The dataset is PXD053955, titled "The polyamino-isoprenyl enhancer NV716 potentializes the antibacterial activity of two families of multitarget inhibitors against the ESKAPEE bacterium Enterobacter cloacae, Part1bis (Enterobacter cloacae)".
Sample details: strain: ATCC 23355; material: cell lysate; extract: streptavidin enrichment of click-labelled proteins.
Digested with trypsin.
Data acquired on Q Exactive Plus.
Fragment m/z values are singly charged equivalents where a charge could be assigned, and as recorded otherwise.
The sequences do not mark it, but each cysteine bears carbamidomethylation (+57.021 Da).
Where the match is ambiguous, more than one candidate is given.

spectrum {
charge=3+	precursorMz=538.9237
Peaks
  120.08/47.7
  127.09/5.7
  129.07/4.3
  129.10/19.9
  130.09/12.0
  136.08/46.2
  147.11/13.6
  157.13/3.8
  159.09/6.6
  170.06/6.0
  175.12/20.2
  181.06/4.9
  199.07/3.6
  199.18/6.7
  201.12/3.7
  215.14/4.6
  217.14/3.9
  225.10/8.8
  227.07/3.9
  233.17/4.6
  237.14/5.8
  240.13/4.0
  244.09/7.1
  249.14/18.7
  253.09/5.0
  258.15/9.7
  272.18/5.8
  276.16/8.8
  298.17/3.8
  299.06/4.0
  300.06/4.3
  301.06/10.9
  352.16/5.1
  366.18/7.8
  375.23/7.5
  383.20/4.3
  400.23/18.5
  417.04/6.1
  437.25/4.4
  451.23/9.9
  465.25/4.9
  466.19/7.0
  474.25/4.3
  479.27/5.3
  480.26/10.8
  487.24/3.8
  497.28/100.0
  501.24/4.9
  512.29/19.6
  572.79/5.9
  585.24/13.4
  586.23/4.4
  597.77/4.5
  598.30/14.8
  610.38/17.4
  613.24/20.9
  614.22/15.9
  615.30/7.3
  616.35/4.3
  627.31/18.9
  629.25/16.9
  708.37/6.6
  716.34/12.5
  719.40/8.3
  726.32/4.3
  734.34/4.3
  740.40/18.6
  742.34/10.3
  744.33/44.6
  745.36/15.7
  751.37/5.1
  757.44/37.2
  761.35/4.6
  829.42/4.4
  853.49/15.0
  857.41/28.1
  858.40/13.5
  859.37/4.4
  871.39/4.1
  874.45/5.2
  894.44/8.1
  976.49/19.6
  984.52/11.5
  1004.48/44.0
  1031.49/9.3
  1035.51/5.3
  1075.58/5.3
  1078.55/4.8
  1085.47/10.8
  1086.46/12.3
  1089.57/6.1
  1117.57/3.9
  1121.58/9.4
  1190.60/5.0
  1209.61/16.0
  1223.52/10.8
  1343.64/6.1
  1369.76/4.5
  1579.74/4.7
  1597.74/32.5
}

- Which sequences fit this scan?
  QDYSHMLIDHVEK - 0.99

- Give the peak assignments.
  m/z 129.10: y1-H2O+
m/z 130.09: y1-NH3+
m/z 136.08: Imm-Y
m/z 147.11: y1+
m/z 227.07: b2-NH3+
m/z 244.09: b2+
m/z 258.15: y2-H2O+
m/z 276.16: y2+
m/z 352.16: int DHV
m/z 366.18: int IDH
m/z 375.23: y3+
m/z 465.25: int IDHV
m/z 512.29: y4+
m/z 613.24: b5-H2O+
m/z 614.22: b5-NH3+
m/z 627.31: y5+
m/z 726.32: b12-NH3++
m/z 740.40: y6+
m/z 853.49: y7+
m/z 984.52: y8+
m/z 1085.47: b9-H2O+
m/z 1086.46: b9-NH3+
m/z 1121.58: y9+
m/z 1190.60: y10-H2O+
m/z 1223.52: b10-NH3+

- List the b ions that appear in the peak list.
  b2.

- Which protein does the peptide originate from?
  Glucose-1-phosphate adenylyltransferase (glgC, A0A7H8UC08), residues 147 to 159 (shared; other genes: 1).

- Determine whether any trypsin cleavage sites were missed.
  Zero missed sites.

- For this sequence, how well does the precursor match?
  Calc. m/z 538.9242, error -0.9 ppm.